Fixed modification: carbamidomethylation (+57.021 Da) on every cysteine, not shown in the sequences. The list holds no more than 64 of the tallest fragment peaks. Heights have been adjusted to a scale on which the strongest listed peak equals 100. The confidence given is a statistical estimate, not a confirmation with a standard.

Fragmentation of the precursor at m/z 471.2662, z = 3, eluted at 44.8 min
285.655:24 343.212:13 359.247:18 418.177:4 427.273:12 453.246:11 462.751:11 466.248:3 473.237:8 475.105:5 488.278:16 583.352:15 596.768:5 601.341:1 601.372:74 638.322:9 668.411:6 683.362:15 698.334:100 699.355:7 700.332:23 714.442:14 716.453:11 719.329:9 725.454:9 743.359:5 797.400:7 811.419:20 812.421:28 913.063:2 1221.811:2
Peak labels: 488.28 is y4; 601.37 is y5 +L; 714.44 is y6 +L; 698.33 is b6; 811.42 is b7 +L; 462.75 is b8++ +L; 583.35 is y5-H2O
Possible peptides:
- DLKPQ(deam)N(deam)LLVDVR (low, 60%)

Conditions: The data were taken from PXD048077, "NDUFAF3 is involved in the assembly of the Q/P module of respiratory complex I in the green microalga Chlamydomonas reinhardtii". The biological material was derived from Chlamydomonas reinhardtii. enzyme=trypsin. The mass spectrometer used for acquisition was Q Exactive.